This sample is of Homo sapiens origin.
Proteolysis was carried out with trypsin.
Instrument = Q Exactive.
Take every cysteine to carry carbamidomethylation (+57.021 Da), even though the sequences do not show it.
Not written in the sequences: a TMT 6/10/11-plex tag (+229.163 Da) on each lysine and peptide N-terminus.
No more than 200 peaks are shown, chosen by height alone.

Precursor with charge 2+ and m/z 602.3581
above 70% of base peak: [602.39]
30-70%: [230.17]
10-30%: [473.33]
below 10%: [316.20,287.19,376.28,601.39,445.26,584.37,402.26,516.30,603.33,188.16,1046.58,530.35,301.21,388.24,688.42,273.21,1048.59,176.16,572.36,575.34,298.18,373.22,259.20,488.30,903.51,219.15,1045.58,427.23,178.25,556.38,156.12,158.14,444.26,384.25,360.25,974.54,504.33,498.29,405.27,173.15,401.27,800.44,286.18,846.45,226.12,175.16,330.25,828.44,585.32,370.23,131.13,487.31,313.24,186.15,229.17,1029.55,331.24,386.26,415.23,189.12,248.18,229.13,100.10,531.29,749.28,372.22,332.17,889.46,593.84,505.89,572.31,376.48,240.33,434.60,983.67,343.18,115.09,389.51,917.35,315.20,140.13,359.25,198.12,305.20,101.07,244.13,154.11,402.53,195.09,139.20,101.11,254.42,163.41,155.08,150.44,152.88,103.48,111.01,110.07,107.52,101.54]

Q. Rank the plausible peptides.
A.
#1 ASQSPQK [strong, 95%]

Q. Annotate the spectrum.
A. 376.28: y1, 504.33: y2, 688.42: y4, 903.51: y6, 301.21: b1, 388.24: b2, 516.30: b3, 828.44: b6, 359.25: y1-17, 487.31: y2-17, 584.37: y3-17, 370.23: b2-18, 498.29: b3-18, 585.32: b4-18, 273.21: a1, 360.25: a2, 488.30: a3, 800.44: a6, 593.84: p-17(2+), 101.07: immonium Q, 230.17: intact tag, 131.13: reporter

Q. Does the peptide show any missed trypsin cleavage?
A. None.